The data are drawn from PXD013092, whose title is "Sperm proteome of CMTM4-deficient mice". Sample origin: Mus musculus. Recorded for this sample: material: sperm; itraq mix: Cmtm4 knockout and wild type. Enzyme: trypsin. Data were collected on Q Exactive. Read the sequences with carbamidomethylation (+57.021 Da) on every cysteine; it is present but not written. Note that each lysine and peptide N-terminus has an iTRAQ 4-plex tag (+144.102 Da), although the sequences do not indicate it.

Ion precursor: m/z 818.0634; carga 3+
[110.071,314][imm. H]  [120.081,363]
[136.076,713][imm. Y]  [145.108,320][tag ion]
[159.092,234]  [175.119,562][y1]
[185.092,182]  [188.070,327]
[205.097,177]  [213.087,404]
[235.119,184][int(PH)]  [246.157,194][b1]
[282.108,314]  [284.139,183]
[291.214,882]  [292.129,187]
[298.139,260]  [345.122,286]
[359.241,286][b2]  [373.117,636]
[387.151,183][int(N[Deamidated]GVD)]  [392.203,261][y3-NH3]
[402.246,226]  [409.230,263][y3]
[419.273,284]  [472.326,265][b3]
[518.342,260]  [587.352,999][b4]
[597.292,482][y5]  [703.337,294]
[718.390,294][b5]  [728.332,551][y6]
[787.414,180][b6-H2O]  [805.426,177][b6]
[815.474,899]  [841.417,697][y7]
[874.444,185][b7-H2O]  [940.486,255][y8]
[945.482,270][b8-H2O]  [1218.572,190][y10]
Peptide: TIIDMSSAN[Deamidated]GVDYVIMGMPHR, probable
Modified residues: deamidation on N9
Chemical formula: C102[13C]3H170N27[15N]O33S3
Precursor error: -1.4 ppm
Intensity explained: 55%
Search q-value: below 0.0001
From protein: 2-oxoglutarate dehydrogenase complex component E1 (Ogdh, Q60597)
Position in protein: 292-312
Observed mass: 2451.168 Da